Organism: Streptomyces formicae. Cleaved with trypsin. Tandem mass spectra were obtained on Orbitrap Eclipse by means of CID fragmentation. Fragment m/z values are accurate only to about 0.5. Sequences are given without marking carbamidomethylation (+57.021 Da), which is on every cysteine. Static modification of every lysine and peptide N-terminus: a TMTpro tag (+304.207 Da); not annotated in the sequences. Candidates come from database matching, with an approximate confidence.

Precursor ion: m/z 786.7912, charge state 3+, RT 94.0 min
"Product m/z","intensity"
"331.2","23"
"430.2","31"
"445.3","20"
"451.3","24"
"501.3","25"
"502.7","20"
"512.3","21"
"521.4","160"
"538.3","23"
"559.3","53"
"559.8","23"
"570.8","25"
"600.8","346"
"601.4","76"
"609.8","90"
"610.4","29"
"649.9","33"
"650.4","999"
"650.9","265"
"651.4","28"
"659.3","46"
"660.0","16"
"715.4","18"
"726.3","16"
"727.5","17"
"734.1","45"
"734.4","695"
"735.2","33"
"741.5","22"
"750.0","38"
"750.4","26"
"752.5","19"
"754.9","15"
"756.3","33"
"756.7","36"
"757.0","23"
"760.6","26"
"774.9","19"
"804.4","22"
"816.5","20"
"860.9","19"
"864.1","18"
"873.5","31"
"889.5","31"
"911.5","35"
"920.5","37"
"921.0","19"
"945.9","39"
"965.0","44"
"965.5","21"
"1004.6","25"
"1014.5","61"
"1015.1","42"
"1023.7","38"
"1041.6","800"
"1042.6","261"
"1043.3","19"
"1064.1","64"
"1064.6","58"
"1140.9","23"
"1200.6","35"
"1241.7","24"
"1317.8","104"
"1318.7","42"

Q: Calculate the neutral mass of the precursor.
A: 2357.352 Da; that is (m/z − 1.00728) times 3.

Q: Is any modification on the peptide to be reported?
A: Nope.

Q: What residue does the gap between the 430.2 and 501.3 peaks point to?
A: The interval measures 71.1 and matches alanine (A), residue mass 71.0.

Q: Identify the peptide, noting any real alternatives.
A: TVLDGVDLTVPAGTTLAVVGR
Chance of being right: 0.99

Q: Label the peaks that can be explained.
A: 331.2 is y3, 430.2 is y4, 501.3 is y5, 816.5 is y8, 873.5 is y9, 1041.6 is y11, 521.4 is y11^2, 1140.9 is y12, 570.8 is y12^2, 1241.7 is y13, 889.5 is b6, 1004.6 is b7, 609.8 is b9^2, 1317.8 is b10, 1014.5 is b18^2, 1200.6 is b9-H2O, 650.4 is b10-H2O^2, 734.4 is b12-H2O^2, 1042.6 is y11+i, 1318.7 is b10+i

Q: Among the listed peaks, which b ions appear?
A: b6, b7, b9, b10 and b18.

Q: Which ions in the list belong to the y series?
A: y3, y4, y5, y8, y9, y11, y12 and y13.

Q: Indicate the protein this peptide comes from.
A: ABC transporter ATP-binding protein (KY5_2387c, A0A291Q7C7), residues 358 to 378.